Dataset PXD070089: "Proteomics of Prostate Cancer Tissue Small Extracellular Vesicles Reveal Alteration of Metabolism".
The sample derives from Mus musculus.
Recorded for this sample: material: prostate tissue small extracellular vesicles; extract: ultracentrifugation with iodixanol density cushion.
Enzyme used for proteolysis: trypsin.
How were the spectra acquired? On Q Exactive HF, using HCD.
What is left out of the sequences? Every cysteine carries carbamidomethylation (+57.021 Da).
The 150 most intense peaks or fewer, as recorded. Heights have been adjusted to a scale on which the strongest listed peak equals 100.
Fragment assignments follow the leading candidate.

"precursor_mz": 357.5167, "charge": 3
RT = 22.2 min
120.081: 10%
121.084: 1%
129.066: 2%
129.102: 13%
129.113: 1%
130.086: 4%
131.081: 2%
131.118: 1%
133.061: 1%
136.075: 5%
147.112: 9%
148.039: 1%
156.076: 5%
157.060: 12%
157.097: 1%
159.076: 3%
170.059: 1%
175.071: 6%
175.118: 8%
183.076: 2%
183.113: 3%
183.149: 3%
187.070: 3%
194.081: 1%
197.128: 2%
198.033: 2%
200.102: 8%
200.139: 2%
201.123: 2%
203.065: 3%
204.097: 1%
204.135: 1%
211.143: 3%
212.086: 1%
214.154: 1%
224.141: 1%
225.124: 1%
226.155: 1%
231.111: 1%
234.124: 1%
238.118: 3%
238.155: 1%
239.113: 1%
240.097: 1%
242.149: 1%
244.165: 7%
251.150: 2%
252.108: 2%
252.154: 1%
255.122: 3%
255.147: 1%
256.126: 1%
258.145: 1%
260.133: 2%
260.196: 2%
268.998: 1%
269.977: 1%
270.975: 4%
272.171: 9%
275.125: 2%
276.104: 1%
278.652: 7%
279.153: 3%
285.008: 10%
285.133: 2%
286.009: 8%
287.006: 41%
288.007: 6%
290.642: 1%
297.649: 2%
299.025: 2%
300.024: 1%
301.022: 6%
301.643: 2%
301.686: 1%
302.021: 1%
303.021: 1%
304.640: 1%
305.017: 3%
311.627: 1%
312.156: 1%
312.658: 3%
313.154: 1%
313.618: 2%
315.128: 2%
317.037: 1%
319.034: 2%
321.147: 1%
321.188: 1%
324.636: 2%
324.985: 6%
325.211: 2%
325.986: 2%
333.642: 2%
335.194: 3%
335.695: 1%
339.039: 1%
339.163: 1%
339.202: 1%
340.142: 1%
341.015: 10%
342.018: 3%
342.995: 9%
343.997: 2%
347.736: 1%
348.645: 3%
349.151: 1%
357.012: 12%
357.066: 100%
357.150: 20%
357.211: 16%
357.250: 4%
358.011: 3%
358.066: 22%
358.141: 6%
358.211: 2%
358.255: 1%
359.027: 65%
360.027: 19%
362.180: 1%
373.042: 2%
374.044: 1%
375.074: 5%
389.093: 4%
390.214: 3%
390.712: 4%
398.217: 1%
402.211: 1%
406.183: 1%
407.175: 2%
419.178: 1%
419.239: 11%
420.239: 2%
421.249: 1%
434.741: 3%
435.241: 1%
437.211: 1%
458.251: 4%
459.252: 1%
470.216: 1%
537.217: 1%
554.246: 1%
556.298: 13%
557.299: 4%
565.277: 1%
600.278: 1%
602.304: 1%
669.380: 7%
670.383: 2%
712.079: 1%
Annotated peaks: y1 +R at 175.118; y2 +P at 272.171; y3 +F at 419.239; y4 +H at 556.298; y4(2+) at 278.652; y5 +I at 669.380; y5(2+) at 335.194; y7(2+) +AQ at 434.741; b2 +SD at 203.065; y2-17 at 255.147; y3-17 at 402.211; y6-17(2+) at 390.712; a2 at 175.071; DAQ internal at 315.128; IHF internal at 398.217; immonium F at 120.081; immonium R at 129.113; immonium F+i at 121.084; y4(2+)+i at 279.153; y5(2+)+i at 335.695; y3+i at 420.239; y7(2+)+i at 435.241; y4+i at 557.299; y5+i at 670.383
Assignment: SDAQIHFPR, probability 0.99
Modified residues: none | Theoretical neutral mass: 1069.5305 Da | Source protein: Serpina1 DOM-7 (Serpina1d, A0A2P9DUN6) | Protein positions: 300-308 | Observed mass: 1069.528 Da